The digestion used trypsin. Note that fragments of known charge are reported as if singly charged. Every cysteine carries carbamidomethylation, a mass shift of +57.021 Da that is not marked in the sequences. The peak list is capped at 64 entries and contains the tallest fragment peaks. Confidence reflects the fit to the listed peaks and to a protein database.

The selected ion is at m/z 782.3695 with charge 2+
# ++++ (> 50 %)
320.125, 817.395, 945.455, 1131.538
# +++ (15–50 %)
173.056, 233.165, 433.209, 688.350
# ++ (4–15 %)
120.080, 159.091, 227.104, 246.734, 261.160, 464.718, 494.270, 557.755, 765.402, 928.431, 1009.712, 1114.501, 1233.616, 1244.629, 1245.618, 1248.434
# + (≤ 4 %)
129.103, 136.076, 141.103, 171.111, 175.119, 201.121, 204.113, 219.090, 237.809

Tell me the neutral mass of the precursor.
Using (m/z − 1.00728) × 2, the mass is 1562.724 Da.

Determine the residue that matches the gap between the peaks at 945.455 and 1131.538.
The two peaks differ by 186.083; this matches tryptophan (W), residue mass 186.079.

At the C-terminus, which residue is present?
R, that is, arginine.

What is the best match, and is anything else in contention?
- [+43.0058]-EFLWQEGHTAFR | 0.90

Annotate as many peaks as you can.
120.08 is immonium F; 159.09 is immonium W; 173.06 is b1; 175.12 is y1; 233.17 is int FL-CO; 261.16 is int FL; 320.13 is b2; 433.21 is b3; 464.72 is y8-NH3++; 494.27 is y4; 557.76 is y9-NH3++; 688.35 is y6; 817.40 is y7; 928.43 is y8-NH3; 945.46 is y8; 1114.50 is y9-NH3; 1131.54 is y9; 1244.63 is y10